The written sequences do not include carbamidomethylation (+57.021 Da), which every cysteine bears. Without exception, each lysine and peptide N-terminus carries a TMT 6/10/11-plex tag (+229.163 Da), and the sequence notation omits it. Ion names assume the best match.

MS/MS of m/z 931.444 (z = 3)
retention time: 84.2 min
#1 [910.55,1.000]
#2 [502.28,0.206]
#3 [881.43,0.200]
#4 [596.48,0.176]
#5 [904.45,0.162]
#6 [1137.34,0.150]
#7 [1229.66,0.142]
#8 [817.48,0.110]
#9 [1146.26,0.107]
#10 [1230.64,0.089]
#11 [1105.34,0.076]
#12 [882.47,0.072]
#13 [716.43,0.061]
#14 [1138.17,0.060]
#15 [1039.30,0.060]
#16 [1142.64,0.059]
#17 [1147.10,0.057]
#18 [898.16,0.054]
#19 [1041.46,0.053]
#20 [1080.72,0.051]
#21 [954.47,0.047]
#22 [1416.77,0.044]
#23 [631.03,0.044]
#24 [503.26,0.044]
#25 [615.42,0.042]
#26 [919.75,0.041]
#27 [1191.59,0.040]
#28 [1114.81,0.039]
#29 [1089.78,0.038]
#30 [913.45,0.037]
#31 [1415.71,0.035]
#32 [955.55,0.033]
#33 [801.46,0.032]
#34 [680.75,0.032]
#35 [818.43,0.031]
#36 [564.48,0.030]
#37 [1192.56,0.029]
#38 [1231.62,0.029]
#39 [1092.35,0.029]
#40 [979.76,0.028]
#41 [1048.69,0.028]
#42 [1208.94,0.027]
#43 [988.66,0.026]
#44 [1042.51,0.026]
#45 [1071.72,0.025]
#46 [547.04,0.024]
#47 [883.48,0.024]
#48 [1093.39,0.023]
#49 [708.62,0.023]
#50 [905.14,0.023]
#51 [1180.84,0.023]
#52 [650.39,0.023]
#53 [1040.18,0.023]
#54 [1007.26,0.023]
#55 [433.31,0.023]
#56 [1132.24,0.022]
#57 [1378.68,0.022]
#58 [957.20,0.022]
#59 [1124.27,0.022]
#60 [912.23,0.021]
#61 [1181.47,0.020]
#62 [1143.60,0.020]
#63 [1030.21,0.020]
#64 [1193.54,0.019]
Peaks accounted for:
mz,ion
433.31,y5
502.28,y6
716.43,y8
817.48,y9
954.47,y10
1041.46,y11
1142.64,y12
1229.66,y13
1415.71,y15
801.46,y17++
650.39,b4
881.43,b6
1191.59,b9
596.48,b9++
988.66,b17++
1146.26,b20++
818.43,y9 M+1
882.47,b6 M+1
955.55,y10 M+1
1042.51,y11 M+1
1143.60,y12 M+1
1192.56,b9 M+1
1230.64,y13 M+1
Match: M[Oxidation]SGECAPNVSVSVSTSHTTIS[Dehydrated]GGGSR (prob. 0.55); alternatively M[Oxidation]SGECAPNVSVSVSTSHTT[Dehydrated]ISGGGSR (prob. 0.15); alternatively M[Oxidation]SGECAPNVSVSVSTSHTTISGGGS[Dehydrated]R (prob. 0.10)
Too few site-determining ions to place the modification firmly.
From protein: Keratin, type II cytoskeletal 1 (KRT1, P04264)
Residues: 493-518
Taxon: Homo sapiens

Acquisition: The biological material was derived from Homo sapiens. The digesting enzyme was trypsin. The fragmentation method was CID, and the measurements were made on Orbitrap Fusion. Fragment m/z values are accurate only to about 0.5.